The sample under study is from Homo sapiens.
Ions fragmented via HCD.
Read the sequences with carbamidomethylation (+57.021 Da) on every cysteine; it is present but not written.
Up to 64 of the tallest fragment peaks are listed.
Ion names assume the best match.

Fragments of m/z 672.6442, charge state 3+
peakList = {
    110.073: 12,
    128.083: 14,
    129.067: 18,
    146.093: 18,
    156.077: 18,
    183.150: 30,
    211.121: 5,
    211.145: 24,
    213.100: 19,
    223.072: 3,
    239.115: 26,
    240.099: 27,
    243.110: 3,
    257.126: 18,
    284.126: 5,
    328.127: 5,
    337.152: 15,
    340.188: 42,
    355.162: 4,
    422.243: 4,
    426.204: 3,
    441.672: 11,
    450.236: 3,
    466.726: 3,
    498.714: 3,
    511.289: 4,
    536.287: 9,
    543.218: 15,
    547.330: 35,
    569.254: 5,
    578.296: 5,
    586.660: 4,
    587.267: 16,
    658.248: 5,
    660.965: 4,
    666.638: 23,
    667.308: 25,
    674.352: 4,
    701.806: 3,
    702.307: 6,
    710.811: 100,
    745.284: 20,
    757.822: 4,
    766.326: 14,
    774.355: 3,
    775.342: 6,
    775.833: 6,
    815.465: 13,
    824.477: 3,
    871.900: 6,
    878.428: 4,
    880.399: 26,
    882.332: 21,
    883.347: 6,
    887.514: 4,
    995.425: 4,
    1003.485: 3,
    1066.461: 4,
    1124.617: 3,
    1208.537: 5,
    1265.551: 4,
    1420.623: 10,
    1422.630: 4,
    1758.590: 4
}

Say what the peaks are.
immonium H 110.073
y1 156.077
int. PL-CO 183.150
int. PL 211.145
y2 213.100
b2-H2O 239.115
b2-NH3 240.099
b2 257.126
int. EPG 284.126
y3 328.127
b3-NH3 337.152
int. PLE 340.188
int. PGEA 355.162
int. PGEAA 426.204
y8++ 441.672
b4-NH3 450.236
y5 543.218
y11++ 569.254
b5-H2O 578.296
y17+++ 587.267
y6 658.248
parent-H2O+++ 666.638
y14-H2O++ 701.806
y14-NH3++ 702.307
y14++ 710.811
y7 745.284
y15-H2O++ 766.326
y15++ 775.342
y17-NH3++ 871.900
y17++ 880.399
y8 882.332
y9 995.425
b10-H2O 1003.485
y10 1066.461
y14 1420.623

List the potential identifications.
QQPLEPGEAALHSDSQDGH
Estimated confidence: almost certain, 99%